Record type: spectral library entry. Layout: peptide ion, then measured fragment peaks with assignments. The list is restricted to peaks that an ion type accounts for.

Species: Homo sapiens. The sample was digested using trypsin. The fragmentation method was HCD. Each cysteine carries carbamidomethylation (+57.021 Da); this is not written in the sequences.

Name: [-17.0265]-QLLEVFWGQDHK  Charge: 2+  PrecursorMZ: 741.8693
#1 101.072 18 [imm. Q]
#2 102.055 28 [imm. E]
#3 110.072 24 [imm. H]
#4 120.081 80 [imm. F]
#5 129.103 39 [y1-H2O]
#6 130.086 13 [y1-NH3]
#7 147.113 20 [y1]
#8 159.092 23 [imm. W]
#9 197.129 16 [a2]
#10 199.181 12 [int. LL-CO]
#11 201.124 26 [int. EV-CO]
#12 215.139 26 [int. LE-CO]
#13 225.124 4 [b2]
#14 227.176 7 [int. LL]
#15 229.118 12 [int. EV]
#16 243.134 88 [int. LE]
#17 266.162 11 [y2-H2O]
#18 284.173 30 [y2]
#19 306.161 7 [int. FW-CO]
#20 310.213 20 [a3]
#21 334.155 7 [int. FW]
#22 338.208 78 [b3]
#23 342.203 10 [int. LEV]
#24 399.199 9 [y3]
#25 439.255 7 [a4]
#26 459.217 10 [y7++]
#27 467.251 81 [b4]
#28 508.752 14 [y8++]
#29 538.325 8 [a5]
#30 566.269 10 [y5-H2O]
#31 566.320 31 [b5]
#32 584.279 57 [y5]
#33 752.346 9 [y6-H2O]
#34 770.358 64 [y6]
#35 917.427 100 [y7]
#36 1016.493 35 [y8]
#37 1145.538 15 [y9]
Estimated probability: 0.99

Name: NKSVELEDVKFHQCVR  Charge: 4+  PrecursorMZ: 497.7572
#1 101.071 31 [imm. Q]
#2 102.055 60 [imm. E]
#3 110.072 100 [imm. H]
#4 112.087 7 [imm. R-NH3]
#5 120.081 98 [imm. F]
#6 175.119 63 [y1]
#7 226.118 28 [b2-NH3]
#8 274.188 8 [y2]
#9 316.152 8 [int. SVE]
#10 330.178 6 [b3]
#11 417.191 6 [y3-NH3]
#12 423.703 6 [y6++]
#13 429.244 8 [b4]
#14 434.214 30 [y3]
#15 487.751 24 [y7++]
#16 490.268 5 [int. DVKF]
#17 537.288 25 [y8++]
#18 558.288 22 [b5]
#19 562.282 42 [y4]
#20 594.801 12 [y9++]
#21 699.333 48 [y5]
#22 846.402 52 [y6]
Estimated probability: 0.99

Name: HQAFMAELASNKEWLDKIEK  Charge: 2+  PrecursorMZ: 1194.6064
#1 110.072 51 [imm. H]
#2 120.081 2 [imm. F]
#3 129.103 12 [y1-H2O]
#4 147.112 7 [y1]
#5 200.103 2 [int. QA]
#6 244.129 2 [int. DK]
#7 248.114 11 [b2-H2O]
#8 249.098 31 [b2-NH3]
#9 258.144 6 [y2-H2O]
#10 266.125 100 [b2]
#11 276.155 8 [y2]
#12 319.152 26 [b3-H2O]
#13 337.162 33 [b3]
#14 347.171 9 [int. QAF]
#15 389.239 16 [y3]
#16 456.236 10 [a4]
#17 484.230 32 [b4]
#18 517.335 50 [y4]
#19 543.293 2 [int. WLDK]
#20 587.273 5 [a5]
#21 615.271 32 [b5]
#22 632.361 27 [y5]
#23 686.308 33 [b6]
#24 745.447 13 [y6]
#25 787.357 2 [a7]
#26 815.350 37 [b7]
#27 900.437 2 [a8]
#28 901.438 3 [a8 13C]
#29 928.434 35 [b8]
#30 931.525 21 [y7]
#31 936.444 10 [b16++]
#32 991.980 2 [b17-NH3++]
#33 999.472 27 [b9]
#34 1000.482 37 [b17++]
#35 1048.026 13 [b18-H2O++]
#36 1048.510 11 [b18-NH3++]
#37 1053.033 2 [y18-H2O++]
#38 1057.031 38 [b18++]
#39 1060.565 13 [y8]
#40 1062.044 18 [y18++]
#41 1068.497 3 [b10-H2O]
#42 1086.499 8 [b10]
#43 1112.539 2 [b19-H2O++]
#44 1113.040 6 [b19-NH3++]
#45 1117.564 11 [y19-NH3++]
#46 1121.551 41 [b19++]
#47 1126.078 19 [y19++]
#48 1185.601 37 [precursor-H2O++]
#49 1188.655 8 [y9]
#50 1200.548 5 [b11]
#51 1302.699 8 [y10]
#52 1328.635 8 [b12]
#53 1389.736 22 [y11]
#54 1439.669 3 [b13-H2O]
#55 1457.682 8 [b13]
#56 1460.772 24 [y12]
#57 1573.854 18 [y13]
#58 1643.750 5 [b14]
#59 1702.890 10 [y14]
#60 1756.854 5 [b15]
#61 1773.933 16 [y15]
#62 1871.868 9 [b16]
#63 1904.982 11 [y16]
#64 2052.042 7 [y17]
#65 2123.090 14 [y18]
Estimated probability: 0.99

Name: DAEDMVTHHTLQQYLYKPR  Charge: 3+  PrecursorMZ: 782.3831
#1 101.072 10 [imm. Q]
#2 102.056 22 [imm. E]
#3 110.072 22 [imm. H]
#4 136.076 12 [imm. Y]
#5 159.077 100 [a2]
#6 175.119 18 [y1]
#7 187.072 96 [b2]
#8 239.114 17 [int. TH]
#9 245.077 17 [int. ED]
#10 272.172 34 [y2]
#11 275.126 8 [int. HH]
#12 316.115 27 [b3]
#13 338.183 16 [int. VTH]
#14 370.209 7 [int. LQQ]
#15 400.267 25 [y3]
#16 431.142 49 [b4]
#17 548.301 8 [y8++]
#18 560.231 13 [b10-H2O++]
#19 562.183 20 [b5]
#20 563.331 65 [y4]
#21 569.236 19 [b10++]
#22 625.779 10 [b11++]
#23 655.370 9 [y10++]
#24 676.416 63 [y5]
#25 677.349 12 [y16+++]
#26 689.808 30 [b12++]
#27 714.893 10 [y11-H2O++]
#28 715.393 14 [y11-H2O++ 13C]
#29 720.364 17 [y17+++]
#30 723.898 33 [y11++]
#31 744.041 10 [y18+++]
#32 753.837 31 [b13++]
#33 776.380 14 [precursor-H2O+++]
#34 776.712 29 [precursor-NH3+++]
#35 792.427 35 [y12++]
#36 833.945 8 [y13-H2O++]
#37 834.442 14 [y13-NH3++]
#38 835.367 14 [b14++]
#39 839.479 60 [y6]
#40 842.951 68 [y13++]
#41 883.979 10 [y14-NH3++]
#42 892.487 48 [y14++]
#43 949.499 9 [y15-NH3++]
#44 950.512 9 [y7-NH3]
#45 958.006 39 [y15++]
#46 967.537 46 [y7]
#47 1006.516 8 [y16-H2O++]
#48 1007.011 14 [y16-NH3++]
#49 1015.520 62 [y16++]
#50 1036.410 8 [b9]
#51 1071.034 10 [y17-H2O++]
#52 1071.536 16 [y17-NH3++]
#53 1078.573 9 [y8-NH3]
#54 1080.040 36 [y17++]
#55 1095.598 36 [y8]
#56 1208.682 18 [y9]
#57 1309.729 24 [y10]
#58 1446.788 16 [y11]
Estimated probability: 0.99